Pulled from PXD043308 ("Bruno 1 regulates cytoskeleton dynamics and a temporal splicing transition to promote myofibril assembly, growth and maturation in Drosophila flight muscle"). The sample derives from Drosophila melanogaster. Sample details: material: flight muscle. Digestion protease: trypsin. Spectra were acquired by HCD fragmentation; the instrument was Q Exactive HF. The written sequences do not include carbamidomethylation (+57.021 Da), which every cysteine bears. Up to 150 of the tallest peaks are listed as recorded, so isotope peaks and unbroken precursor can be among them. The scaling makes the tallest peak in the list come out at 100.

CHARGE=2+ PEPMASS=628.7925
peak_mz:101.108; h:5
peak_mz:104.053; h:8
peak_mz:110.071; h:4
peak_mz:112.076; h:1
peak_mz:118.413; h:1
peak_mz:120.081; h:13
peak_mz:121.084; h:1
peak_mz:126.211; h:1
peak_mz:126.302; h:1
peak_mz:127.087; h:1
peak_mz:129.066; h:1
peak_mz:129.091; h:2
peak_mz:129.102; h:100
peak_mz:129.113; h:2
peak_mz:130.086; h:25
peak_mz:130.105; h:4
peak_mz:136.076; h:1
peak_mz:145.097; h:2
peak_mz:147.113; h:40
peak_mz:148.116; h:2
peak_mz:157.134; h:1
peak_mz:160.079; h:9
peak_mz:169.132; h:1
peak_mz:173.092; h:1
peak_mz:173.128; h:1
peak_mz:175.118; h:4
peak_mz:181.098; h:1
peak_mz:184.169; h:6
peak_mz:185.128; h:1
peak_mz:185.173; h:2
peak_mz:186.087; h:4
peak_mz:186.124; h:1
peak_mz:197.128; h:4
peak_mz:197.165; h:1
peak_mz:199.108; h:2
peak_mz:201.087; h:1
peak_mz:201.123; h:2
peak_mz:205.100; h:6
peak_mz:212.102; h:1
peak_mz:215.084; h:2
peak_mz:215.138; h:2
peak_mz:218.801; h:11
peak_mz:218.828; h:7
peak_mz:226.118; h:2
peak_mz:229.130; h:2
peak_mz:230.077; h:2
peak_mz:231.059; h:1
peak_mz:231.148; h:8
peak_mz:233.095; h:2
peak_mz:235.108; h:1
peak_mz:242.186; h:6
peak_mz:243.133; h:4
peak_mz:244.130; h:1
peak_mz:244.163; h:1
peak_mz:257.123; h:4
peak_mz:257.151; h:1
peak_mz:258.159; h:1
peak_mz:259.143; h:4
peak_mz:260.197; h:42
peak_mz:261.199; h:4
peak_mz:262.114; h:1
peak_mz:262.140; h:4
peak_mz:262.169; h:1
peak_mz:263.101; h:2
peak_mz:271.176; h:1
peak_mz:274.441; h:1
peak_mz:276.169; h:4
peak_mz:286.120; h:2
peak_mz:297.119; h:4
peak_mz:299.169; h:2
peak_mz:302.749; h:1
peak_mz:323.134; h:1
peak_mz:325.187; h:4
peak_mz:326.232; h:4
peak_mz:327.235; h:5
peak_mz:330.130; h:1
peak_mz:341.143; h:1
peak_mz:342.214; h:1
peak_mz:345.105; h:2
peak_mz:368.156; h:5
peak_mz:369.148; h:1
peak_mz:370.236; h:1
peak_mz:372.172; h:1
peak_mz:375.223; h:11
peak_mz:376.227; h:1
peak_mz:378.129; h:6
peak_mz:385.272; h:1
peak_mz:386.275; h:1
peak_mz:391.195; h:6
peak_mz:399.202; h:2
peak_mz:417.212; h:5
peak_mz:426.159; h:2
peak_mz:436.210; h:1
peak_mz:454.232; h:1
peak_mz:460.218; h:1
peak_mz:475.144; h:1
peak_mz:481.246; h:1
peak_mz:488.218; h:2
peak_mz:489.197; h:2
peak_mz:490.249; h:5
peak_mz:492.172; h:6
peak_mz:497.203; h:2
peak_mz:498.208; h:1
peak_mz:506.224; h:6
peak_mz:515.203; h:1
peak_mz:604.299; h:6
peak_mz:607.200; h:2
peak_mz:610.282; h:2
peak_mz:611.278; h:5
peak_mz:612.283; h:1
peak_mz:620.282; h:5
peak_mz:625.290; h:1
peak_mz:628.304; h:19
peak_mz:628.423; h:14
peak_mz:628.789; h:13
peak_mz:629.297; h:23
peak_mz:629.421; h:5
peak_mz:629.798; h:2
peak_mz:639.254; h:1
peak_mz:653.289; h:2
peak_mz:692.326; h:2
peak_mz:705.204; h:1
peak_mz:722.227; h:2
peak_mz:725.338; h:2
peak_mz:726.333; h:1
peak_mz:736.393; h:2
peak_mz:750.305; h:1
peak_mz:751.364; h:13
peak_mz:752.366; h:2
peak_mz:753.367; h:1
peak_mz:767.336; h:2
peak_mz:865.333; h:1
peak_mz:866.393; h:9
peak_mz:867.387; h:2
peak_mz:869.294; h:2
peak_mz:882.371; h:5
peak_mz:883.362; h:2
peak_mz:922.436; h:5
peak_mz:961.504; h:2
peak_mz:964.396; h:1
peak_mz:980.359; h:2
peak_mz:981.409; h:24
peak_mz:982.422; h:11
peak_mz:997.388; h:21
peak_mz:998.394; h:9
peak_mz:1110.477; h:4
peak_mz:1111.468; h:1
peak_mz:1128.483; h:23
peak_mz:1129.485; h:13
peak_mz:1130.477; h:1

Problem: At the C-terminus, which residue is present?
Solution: K (lysine).

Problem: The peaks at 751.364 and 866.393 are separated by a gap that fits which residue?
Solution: The peaks are 115.029 apart, matching aspartate (D) with residue mass 115.027.

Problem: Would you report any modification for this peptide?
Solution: No, nothing to report.

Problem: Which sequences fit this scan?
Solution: KFDDFNDDLK
Posterior probability: 99%

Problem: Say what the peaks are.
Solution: 147.113 (y(1)), 260.197 (y(2)), 375.223 (y(3)), 490.249 (y(4)), 604.299 (y(5)), 751.364 (y(6)), 866.393 (y(7)), 981.409 (y(8)), 1128.483 (y(9)), 276.169 (b(2)), 391.195 (b(3)), 506.224 (b(4)), 653.289 (b(5)), 767.336 (b(6)), 882.371 (b(7)), 997.388 (b(8)), 1110.477 (b(9)), 129.102 (y(1)-H2O), 130.086 (y(1)-NH3), 242.186 (y(2)-H2O), 964.396 (y(8)-NH3), 258.159 (b(2)-H2O), 259.143 (b(2)-NH3), 488.218 (b(4)-H2O), 489.197 (b(4)-NH3), 750.305 (b(6)-NH3), 865.333 (b(7)-NH3), 980.359 (b(8)-NH3), 101.108 (a(1)), 620.282 (precursor-NH3 2+), 628.789 (precursor 2+), 230.077 (internal ND), 231.059 (internal DD), 235.108 (internal FD-CO), 263.101 (internal FD), 345.105 (internal NDD), 378.129 (internal FDD), 492.172 (internal DDFN), 120.081 (imm F), 121.084 (imm F 13C), 130.105 (y(1)-H2O 13C), 148.116 (y(1) 13C), 261.199 (y(2) 13C), 376.227 (y(3) 13C), 752.366 (y(6) 13C), 753.367 (y(6) 13C2), 982.422 (y(8) 13C), 998.394 (b(8) 13C), 1129.485 (y(9) 13C)

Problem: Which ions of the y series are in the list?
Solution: y1, y2, y3, y4, y5, y6, y7, y8 and y9.

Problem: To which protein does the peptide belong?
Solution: Spectrin alpha chain (alpha-Spec, P13395), residues 1115 to 1124.